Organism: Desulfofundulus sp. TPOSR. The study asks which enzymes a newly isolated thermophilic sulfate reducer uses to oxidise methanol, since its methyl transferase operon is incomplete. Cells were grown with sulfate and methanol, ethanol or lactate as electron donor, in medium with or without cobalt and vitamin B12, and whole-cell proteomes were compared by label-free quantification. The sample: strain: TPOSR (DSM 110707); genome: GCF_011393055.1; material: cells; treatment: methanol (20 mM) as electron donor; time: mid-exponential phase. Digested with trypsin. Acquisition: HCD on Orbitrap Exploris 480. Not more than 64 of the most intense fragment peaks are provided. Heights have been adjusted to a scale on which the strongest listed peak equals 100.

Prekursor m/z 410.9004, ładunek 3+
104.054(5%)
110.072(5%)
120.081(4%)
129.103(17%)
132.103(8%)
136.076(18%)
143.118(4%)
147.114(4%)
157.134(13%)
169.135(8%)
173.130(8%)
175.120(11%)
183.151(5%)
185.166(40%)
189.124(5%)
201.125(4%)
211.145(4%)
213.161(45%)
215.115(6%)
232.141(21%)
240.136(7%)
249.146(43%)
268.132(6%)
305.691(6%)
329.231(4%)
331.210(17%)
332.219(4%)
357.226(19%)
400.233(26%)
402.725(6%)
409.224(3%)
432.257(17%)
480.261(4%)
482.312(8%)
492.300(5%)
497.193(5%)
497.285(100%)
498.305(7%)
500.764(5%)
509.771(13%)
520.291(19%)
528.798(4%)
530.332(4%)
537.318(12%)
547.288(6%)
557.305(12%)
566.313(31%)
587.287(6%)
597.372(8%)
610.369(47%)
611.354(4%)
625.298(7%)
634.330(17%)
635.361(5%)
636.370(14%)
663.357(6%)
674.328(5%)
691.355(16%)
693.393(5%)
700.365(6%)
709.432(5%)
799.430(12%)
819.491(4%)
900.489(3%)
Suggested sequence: VLRLDSDTVGR
Assignment confidence: 0.99
Molecular formula: C51H91N17O18; Monoisotopic mass: 1229.6728 Da; Mass error: +5.3 ppm; Explained intensity: 32%; Measured neutral mass: 1229.679 Da; Order not fixed by the main ion series: R3-D5
Interpreted peaks:
213.16 → b2+
185.17 → a2+
566.31 → y10++
232.14 → y2+
331.21 → y3+
432.26 → y4+
509.77 → y9++
799.43 → b7+
557.31 → y10-H2O++
175.12 → y1+
597.37 → b5+
498.31 → int. LRLD
547.29 → y5+
215.12 → y2-NH3+
500.76 → y9-H2O++
528.80 → b10++
900.49 → b8+